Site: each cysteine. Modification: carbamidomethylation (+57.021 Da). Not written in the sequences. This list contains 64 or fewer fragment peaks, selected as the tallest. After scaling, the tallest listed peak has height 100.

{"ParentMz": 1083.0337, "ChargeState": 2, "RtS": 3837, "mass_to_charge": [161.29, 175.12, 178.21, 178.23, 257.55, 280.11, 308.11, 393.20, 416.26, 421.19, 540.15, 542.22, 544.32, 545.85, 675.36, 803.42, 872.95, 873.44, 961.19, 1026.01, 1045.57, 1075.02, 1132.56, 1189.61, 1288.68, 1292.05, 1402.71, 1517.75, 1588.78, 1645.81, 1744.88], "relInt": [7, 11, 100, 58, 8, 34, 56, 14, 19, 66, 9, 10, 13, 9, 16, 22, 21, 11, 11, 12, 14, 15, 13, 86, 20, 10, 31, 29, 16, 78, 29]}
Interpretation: CFIVGADNVGSK(+114.04)QMQQIR [almost certain]
Modified residues: a diglycine remnant of ubiquitin on K12; Theoretical neutral mass: 2164.0517 Da; Mass error: +0.5 ppm; Intensity explained: 68%; Bonds covered: 14 of 17; Precursor neutral mass: 2164.053 Da
Marked peaks:
* 175.12 = y1
* 280.11 = a2
* 308.11 = b2
* 393.20 = a3
* 416.26 = y3
* 421.19 = b3
* 544.32 = y4
* 675.36 = y5
* 803.42 = y6
* 872.95 = y15^2
* 1045.57 = y7
* 1189.61 = y9
* 1288.68 = y10
* 1402.71 = y11
* 1517.75 = y12
* 1588.78 = y13
* 1645.81 = y14
* 1744.88 = y15

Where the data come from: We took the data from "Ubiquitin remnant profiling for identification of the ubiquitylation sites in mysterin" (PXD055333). Sample origin: Homo sapiens. Recorded for this sample: strain: HEK293T; material: cells; genotype: mysterin RING finger mutant (H4014N) overexpression; extract: K-ε-GG ubiquitin remnant peptide enrichment. Enzyme used for proteolysis: trypsin. Acquired on Orbitrap Fusion Lumos with HCD.